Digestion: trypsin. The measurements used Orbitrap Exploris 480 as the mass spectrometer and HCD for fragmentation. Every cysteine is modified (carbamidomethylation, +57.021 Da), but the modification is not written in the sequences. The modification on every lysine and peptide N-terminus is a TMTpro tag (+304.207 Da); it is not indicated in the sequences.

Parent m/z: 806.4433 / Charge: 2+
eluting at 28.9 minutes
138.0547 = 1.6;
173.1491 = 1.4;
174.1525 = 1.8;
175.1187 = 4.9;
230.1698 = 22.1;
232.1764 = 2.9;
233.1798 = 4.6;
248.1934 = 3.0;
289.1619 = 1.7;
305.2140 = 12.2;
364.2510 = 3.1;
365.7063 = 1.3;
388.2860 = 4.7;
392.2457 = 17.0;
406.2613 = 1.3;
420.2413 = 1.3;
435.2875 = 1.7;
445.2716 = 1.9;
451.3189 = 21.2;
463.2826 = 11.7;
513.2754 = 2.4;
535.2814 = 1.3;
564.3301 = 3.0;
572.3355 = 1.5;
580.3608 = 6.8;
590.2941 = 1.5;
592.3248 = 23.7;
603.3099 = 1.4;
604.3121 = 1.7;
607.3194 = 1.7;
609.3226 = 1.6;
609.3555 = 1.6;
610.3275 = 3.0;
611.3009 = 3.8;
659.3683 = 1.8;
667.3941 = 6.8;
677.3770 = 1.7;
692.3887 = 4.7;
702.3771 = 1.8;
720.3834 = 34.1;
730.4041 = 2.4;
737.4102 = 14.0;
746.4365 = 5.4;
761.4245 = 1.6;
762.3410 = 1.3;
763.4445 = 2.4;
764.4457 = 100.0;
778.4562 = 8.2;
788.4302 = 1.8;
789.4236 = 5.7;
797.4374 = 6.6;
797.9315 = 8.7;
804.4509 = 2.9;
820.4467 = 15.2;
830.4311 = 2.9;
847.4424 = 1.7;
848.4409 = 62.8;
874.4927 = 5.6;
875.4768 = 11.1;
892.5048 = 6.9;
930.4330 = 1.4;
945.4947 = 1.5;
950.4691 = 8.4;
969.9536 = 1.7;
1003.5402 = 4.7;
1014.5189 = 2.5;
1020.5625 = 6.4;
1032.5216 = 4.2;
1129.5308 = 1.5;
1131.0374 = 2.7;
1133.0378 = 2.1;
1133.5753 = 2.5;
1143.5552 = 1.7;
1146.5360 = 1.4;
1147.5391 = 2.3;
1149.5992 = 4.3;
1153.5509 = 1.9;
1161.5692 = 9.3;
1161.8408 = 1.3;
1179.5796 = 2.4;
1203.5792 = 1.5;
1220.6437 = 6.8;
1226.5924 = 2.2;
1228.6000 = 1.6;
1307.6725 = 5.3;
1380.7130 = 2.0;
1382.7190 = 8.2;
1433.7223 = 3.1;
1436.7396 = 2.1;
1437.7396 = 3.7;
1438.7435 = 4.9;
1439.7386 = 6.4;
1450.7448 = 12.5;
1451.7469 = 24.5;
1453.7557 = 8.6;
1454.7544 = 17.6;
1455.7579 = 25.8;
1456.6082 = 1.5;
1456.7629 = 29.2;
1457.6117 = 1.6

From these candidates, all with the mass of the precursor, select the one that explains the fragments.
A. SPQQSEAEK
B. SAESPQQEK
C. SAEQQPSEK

Candidate C, SAEQQPSEK.

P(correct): 0.99
Peak labels:
ion	m/z
whole tag	305.2140
a1	364.2510
b1	392.2457
a2	435.2875
b2-H2O	445.2716
y1	451.3189
b2	463.2826
a3	564.3301
y2	580.3608
b3	592.3248
y3	667.3941
a4	692.3887
b4-H2O	702.3771
b4	720.3834
y4-H2O	746.4365
y4	764.4457
p-H2O++	797.4374
p-NH3++	797.9315
a5	820.4467
b5-H2O	830.4311
b5	848.4409
y5-H2O	874.4927
y5-NH3	875.4768
y5	892.5048
b6	945.4947
y6-NH3	1003.5402
b7-H2O	1014.5189
y6	1020.5625
b7	1032.5216
a8	1133.5753
b8-H2O	1143.5552
y7	1149.5992
b8	1161.5692
y8	1220.6437